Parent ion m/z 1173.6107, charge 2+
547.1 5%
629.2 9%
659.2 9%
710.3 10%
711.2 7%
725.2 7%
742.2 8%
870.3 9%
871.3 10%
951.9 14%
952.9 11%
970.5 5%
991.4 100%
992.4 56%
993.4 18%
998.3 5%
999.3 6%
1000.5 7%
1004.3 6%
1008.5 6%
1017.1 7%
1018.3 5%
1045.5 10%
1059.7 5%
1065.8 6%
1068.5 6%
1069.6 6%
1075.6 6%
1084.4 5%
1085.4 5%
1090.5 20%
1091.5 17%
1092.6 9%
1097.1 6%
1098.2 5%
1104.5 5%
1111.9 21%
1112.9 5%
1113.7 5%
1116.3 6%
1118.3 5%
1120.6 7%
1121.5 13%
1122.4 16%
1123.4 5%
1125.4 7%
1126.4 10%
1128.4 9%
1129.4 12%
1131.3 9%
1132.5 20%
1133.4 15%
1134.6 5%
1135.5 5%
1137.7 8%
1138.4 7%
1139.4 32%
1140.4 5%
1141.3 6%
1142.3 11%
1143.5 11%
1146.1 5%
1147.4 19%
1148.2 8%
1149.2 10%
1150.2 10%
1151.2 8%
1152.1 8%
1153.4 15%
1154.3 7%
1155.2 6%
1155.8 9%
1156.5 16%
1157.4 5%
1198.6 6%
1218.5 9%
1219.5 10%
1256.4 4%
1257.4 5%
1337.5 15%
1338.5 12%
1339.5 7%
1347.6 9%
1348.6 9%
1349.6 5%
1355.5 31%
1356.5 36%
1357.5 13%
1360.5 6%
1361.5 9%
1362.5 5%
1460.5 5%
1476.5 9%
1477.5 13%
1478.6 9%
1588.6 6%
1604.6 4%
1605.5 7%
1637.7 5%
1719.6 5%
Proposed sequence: [+57.0215]-SLGQWLQEEKVPAIYGVDTR
Match confidence: 65%
Fragment assignments: 991.4 y9; 992.4 y9 13C; 1355.5 b11; 1090.5 y10; 1091.5 y10 13C; 1337.5 b11-H2O; 710.3 y6; 870.3 b7; 1218.5 y11; 629.2 b5; 1347.6 y12; 1348.6 y12 13C; 1128.4 b9; 1476.5 y13; 742.2 b6; 725.2 b6-NH3; 999.3 b8; 547.1 y5; 1604.6 y14; 1256.4 b10

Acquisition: Recorded for this sample: material: liver. Cleavage enzyme: trypsin. Fragmentation method: CID. Low-resolution MS/MS; allow 0.5 m/z on fragment masses.